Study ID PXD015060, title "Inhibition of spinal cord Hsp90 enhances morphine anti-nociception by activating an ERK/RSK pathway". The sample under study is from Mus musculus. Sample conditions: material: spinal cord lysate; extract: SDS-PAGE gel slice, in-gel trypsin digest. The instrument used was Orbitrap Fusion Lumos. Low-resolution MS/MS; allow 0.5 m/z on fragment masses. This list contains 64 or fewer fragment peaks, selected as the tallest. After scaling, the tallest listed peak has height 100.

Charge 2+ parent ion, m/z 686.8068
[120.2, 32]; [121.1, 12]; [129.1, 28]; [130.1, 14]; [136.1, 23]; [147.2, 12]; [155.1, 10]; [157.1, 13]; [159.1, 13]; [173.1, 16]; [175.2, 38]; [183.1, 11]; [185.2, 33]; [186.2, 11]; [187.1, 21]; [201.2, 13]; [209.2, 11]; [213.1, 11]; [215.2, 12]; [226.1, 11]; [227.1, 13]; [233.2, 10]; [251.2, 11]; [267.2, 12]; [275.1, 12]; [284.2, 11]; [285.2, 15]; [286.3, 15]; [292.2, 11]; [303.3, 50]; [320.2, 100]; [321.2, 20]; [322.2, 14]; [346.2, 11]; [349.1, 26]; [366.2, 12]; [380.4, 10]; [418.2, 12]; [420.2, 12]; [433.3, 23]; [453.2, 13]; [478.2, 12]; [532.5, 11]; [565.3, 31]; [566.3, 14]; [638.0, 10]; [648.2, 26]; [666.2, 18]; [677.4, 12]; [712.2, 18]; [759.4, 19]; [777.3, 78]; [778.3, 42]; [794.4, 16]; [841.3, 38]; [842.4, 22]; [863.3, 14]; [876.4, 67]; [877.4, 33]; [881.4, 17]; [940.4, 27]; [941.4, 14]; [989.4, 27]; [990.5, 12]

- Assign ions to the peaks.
  175.2 y1+; 349.1 y3+; 478.2 y4+; 565.3 y5+; 712.2 y6+; 841.3 y7+; 940.4 y8+; 173.1 b2+; 320.2 b3+; 433.3 b4+; 157.1 y1-H2O+; 155.1 b2-H2O+; 292.2 a3+; 120.2 imm F; 566.3 y5+ M+1; 842.4 y7+ M+1; 941.4 y8+ M+1

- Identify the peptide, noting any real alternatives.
  DGFLVEM[+15.9949]SESSR (confidence 0.99)

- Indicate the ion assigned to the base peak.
  m/z 320.2 is due to b3+, that is, the first 3 residues (DGF), charge 1+.

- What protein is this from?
  Active breakpoint cluster region-related protein (Abr, Q5SSL4), residues 305 to 316.

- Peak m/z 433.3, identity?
  m/z: 433.3 | Ion: b4+ | Description: the first 4 residues (DGFL), charge 1+